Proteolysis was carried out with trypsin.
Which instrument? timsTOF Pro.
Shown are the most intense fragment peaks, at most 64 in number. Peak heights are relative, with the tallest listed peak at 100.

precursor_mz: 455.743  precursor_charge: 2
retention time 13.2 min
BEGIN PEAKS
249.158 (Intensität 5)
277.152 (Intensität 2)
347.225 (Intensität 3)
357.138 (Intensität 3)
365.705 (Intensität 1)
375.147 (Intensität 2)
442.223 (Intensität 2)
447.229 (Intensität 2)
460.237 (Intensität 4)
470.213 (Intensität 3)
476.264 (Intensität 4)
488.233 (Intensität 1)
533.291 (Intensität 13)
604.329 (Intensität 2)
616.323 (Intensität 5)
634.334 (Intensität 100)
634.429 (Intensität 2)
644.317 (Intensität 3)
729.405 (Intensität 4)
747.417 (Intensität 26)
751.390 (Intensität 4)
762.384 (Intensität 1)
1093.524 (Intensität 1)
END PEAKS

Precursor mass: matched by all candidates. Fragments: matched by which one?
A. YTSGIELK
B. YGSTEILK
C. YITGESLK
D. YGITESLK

YITGESLK, listed as C. Matched b and y ions by option: 1 for A, 1 for B, 6 for C and 3 for D.

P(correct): 99%
Assigned peaks: 347.225: y3; 476.264: y4; 533.291: y5; 634.334: y6; 747.417: y7; 277.152: b2; 616.323: y6-H2O; 729.405: y7-H2O; 249.158: a2; 447.229: p-NH3++; 375.147: int. TGES